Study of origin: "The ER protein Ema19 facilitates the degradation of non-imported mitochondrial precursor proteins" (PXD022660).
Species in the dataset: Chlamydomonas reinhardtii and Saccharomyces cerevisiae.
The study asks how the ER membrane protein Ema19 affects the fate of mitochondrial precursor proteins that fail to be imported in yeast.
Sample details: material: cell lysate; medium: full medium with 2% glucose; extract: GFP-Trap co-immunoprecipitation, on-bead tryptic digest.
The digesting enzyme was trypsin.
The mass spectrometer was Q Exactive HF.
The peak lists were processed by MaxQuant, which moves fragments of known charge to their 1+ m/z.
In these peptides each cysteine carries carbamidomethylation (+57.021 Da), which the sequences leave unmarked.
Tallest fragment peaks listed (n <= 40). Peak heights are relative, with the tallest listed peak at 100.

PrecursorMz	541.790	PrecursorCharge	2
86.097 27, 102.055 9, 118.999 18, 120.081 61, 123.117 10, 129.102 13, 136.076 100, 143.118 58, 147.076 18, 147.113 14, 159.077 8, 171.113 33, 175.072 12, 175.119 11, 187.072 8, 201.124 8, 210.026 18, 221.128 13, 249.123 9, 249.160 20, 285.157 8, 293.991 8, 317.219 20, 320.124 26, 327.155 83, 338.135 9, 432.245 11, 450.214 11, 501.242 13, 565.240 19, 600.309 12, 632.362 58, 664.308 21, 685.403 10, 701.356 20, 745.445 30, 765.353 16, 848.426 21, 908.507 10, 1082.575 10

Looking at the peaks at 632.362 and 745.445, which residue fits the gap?
Measured gap 113.083 versus residue mass 113.084: a match to leucine or isoleucine (L/I).

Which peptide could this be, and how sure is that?
SSYITVDGIK
Probability correct: 99%
Runners-up: none close

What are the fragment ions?
| m/z | ion |
|---|---|
| 86.097 | immonium L/I |
| 129.102 | y1-H2O |
| 136.076 | immonium Y |
| 147.076 | a2 |
| 147.113 | y1 |
| 175.072 | b2 |
| 317.219 | y3 |
| 320.124 | b3-H2O |
| 338.135 | b3 |
| 432.245 | y4 |
| 632.362 | y6 |
| 745.445 | y7 |
| 908.507 | y8 |
| 1082.575 | precursor |

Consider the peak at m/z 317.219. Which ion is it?
mz=317.219; ion=y3; description=the last 3 residues (GIK), charge 1+

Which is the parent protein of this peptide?
High-affinity glutamine permease (GNP1, P48813, Saccharomyces cerevisiae), residues 123 to 132.